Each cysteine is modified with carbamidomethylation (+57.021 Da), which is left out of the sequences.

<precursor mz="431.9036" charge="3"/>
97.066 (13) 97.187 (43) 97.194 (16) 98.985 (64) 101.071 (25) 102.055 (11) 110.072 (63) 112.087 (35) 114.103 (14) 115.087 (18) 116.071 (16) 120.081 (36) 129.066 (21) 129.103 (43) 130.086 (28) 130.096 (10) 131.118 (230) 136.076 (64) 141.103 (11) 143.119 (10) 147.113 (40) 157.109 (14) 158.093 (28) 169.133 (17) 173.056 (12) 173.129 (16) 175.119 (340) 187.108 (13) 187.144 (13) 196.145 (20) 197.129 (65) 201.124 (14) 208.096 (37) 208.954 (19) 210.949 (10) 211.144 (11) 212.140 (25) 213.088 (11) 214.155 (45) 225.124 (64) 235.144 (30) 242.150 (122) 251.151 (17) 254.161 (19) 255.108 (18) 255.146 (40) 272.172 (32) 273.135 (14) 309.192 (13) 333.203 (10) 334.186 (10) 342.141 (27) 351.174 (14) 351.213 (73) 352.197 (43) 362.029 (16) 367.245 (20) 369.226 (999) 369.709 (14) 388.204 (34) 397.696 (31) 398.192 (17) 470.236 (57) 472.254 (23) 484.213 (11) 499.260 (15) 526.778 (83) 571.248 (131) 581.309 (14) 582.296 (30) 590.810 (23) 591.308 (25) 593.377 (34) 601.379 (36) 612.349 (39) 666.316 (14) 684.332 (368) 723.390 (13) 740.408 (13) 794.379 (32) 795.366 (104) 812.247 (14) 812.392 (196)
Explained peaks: 175.119 [y1 +R], 272.172 [y2 +P], 369.226 [y3 +P], 581.309 [y5 +PD], 470.236 [y8 2+ +SDR], 526.778 [y9 2+ +I], 590.810 [y10 2+ +Q], 242.150 [b2 +IQ], 157.109 [y1-H2O], 158.093 [y1-NH3], 254.161 [y2-H2O], 255.146 [y2-NH3], 351.213 [y3-H2O], 352.197 [y3-NH3], 582.296 [y10-NH3 2+], 225.124 [b2-NH3], 214.155 [a2], 173.129 [int(IS-CO)], 201.124 [int(IS)], 213.088 [int(PD)], 472.254 [int(ISDR)], 484.213 [int(DRPD)], 101.071 [Imm-Q], 112.087 [Imm-R-NH3], 591.308 [y10 2+ M+1]
Interpretation: IQISDRPDPPR - secure, 99%
Chemical formula: C55H92N18O18
Precursor error: +4.1 ppm
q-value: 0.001
Precursor neutral mass: 1292.689 Da
Order not shown by the fragments: S4-R6, P7-D8

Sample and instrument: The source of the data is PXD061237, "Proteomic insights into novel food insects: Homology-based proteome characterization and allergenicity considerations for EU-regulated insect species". The sample: material: dried whole insect powder. Enzyme used for proteolysis: trypsin. What were the spectra measured on? Q Exactive HF.